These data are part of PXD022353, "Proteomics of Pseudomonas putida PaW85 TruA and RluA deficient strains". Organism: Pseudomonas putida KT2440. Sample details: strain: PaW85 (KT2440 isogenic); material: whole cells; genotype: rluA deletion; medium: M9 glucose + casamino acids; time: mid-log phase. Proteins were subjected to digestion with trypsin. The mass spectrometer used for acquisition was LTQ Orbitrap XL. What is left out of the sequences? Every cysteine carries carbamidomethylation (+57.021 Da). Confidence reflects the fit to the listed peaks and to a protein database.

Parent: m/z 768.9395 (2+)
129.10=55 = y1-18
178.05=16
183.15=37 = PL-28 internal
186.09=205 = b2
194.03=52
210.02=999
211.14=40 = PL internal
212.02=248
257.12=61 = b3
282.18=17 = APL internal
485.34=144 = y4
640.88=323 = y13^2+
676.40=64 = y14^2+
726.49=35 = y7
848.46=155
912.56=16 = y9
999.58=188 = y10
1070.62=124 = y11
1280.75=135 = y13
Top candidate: ANAPLASADGLAPLKK
Confidence in the match: good, 90%
Molecular formula: C68H117N19O21; Backbone bonds with an ion: 7 of 15; From protein: ATP-dependent DEAD-box RNA helicase require for 50S ribosomal subunit biogenesis (srmB, Q88ED3); Residues: 419-434; Residues whose order the peaks leave open: A1-N2, P4-L5, A8-D9, G10-A12, P13-K16